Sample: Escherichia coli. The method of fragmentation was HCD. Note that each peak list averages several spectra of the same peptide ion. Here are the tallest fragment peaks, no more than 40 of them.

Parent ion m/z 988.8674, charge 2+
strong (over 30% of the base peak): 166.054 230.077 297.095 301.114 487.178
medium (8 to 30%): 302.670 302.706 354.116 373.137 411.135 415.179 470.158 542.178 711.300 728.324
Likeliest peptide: NDAADLGAAGGM[Oxidation]GGM[Oxidation]GGMGGMM[Oxidation]
Conf.: 50%
Other candidates: NDAADLGAAGGMGGM[Oxidation]GGM[Oxidation]GGMM[Oxidation] - 15%; NDAADLGAAGGM[Oxidation]GGMGGM[Oxidation]GGMM[Oxidation] - 15%; NDAADLGAAGGM[Oxidation]GGM[Oxidation]GGMGGM[Oxidation]M - 5%; something else - 15%
Protein's organism: Escherichia coli
Fragment matches, taking the likeliest candidate:
ion	m/z
y_1	166.054
b_3	301.114
b_2	230.077
y_2	297.095
b_5	487.178
y_4	411.135
y_5	542.178
b_8-NH3	711.300
b_8	728.324
y_3	354.116
DAAD internal	373.137